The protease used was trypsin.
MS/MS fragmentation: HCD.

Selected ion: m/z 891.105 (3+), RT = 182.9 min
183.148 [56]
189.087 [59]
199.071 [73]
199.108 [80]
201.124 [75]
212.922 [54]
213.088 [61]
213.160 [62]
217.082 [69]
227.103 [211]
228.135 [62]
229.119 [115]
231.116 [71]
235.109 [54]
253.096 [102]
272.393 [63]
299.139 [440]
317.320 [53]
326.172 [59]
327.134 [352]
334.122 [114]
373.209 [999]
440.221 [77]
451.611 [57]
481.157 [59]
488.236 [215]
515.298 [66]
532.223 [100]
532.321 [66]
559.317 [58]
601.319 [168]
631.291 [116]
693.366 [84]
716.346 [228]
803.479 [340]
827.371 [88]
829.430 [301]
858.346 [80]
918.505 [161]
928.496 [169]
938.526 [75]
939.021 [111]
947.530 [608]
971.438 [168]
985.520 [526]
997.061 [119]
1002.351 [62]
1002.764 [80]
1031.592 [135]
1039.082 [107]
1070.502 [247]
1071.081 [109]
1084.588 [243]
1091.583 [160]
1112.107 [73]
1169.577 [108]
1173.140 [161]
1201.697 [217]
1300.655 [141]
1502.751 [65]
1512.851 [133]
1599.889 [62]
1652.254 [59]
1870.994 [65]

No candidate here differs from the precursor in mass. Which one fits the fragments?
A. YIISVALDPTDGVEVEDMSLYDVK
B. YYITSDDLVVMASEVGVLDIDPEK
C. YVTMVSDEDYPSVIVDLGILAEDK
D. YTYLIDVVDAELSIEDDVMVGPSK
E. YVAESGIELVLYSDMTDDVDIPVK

The answer is YYITSDDLVVMASEVGVLDIDPEK, option B.

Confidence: almost certain
Labelled peaks:
y3+ +PEK 373.209
y4+ +D 488.236
y5+ +I 601.319
y6+ +D 716.346
y7+ +L 829.430
y8+ +V 928.496
y9+ +G 985.520
y10+ +V 1084.588
y12+ +SE 1300.655
y14+ +MA 1502.751
b2+ +YY 327.134
b3+ +I 440.221
b7+ 858.346
b8+ +L 971.438
b9+ +V 1070.502
b10+ +V 1169.577
a2+ 299.139
TS internal 189.087
SE-H2O internal 199.071
PE-CO internal 199.108
DL-CO internal 201.124
DP internal 213.088
LV internal 213.160
SE internal 217.082
PE internal 227.103
DL internal 229.119
VM internal 231.116
IDP internal 326.172
Apparently also in the isolation window: VVWM[Oxidation]M[Oxidation]VPAGRPVDAVIDGLTPFLR, charge 3, m/z 891.14; its peaks: y4+ 532.321, y7+ 803.479, y8+ 918.505, y9+ 1031.592, y11+ 1201.697, y14+ 1512.851